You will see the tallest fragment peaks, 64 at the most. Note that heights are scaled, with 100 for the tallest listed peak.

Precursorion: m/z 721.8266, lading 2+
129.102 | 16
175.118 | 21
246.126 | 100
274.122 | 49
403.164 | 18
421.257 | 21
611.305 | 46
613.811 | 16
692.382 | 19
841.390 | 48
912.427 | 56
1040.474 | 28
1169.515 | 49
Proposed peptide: C[+57.0215]IEQATEHANNR
Assignment confidence: confident, 99%
Formula: C56H91N21O22S
Error: +1.3 ppm
Share of listed intensity explained: 85%
Cleavages seen: 6 of 11
Neutral mass: 1441.639 Da
Ion assignments:
a2 246.13
y8 912.43
y10 1169.52
b2 274.12
y7 841.39
y5 611.31
y9 1040.47
y1 175.12
b3 403.16

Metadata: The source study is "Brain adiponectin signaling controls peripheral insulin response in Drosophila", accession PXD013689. Organism of origin: Drosophila melanogaster. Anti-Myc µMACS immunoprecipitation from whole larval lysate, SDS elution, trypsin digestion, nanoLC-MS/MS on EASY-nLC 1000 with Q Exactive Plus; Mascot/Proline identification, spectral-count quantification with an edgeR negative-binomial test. The sample: material: whole larvae lysate; extract: anti-Myc immunoprecipitation. Digested with trypsin.